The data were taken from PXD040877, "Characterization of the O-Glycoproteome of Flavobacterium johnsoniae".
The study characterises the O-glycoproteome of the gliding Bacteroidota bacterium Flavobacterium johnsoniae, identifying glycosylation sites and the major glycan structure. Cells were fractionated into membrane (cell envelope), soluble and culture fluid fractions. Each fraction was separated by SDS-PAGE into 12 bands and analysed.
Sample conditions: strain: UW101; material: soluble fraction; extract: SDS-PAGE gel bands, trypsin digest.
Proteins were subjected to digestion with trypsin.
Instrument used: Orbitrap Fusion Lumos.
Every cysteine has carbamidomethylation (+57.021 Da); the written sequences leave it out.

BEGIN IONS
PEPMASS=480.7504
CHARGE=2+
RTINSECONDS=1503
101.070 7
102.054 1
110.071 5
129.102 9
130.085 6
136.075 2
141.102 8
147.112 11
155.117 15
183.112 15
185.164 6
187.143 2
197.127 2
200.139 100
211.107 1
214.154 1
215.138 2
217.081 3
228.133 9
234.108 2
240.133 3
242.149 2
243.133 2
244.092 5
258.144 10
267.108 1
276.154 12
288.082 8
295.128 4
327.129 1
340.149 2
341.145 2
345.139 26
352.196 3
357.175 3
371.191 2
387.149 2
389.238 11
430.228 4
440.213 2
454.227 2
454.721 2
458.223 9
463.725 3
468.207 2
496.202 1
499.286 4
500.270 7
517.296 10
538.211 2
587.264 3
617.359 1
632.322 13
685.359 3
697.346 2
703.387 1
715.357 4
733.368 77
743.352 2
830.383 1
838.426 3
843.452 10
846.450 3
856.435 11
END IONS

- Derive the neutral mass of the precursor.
  959.486 Da, which is the difference m/z − 1.00728 multiplied by 2.

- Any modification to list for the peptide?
  Negative.

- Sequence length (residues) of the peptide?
  It has 8 residues.

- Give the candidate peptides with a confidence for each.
  NITDQIEK
Confidence: 0.99

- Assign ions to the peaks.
  - immonium Q, 101.070
- immonium E, 102.054
- y1-H2O, 129.102
- y1-NH3, 130.085
- y1, 147.112
- int IT-CO, 187.143
- int IT-H2O, 197.127
- a2, 200.139
- b2-NH3, 211.107
- int QI-CO, 214.154
- int IT, 215.138
- int TD, 217.081
- b2, 228.133
- int QI, 242.149
- int IE, 243.133
- int DQ, 244.092
- y2-H2O, 258.144
- y2, 276.154
- int TDQ-H2O, 327.129
- int TDQ, 345.139
- int DQI, 357.175
- int QIE, 371.191
- y3, 389.238
- int ITDQ, 458.223
- y4-H2O, 499.286
- y4-NH3, 500.270
- y4, 517.296
- y5, 632.322
- y6-H2O, 715.357
- y6, 733.368
- y7, 846.450

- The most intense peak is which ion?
  For m/z 200.139, the assignment is a2: the first 2 residues (NI), charge 1+, minus CO.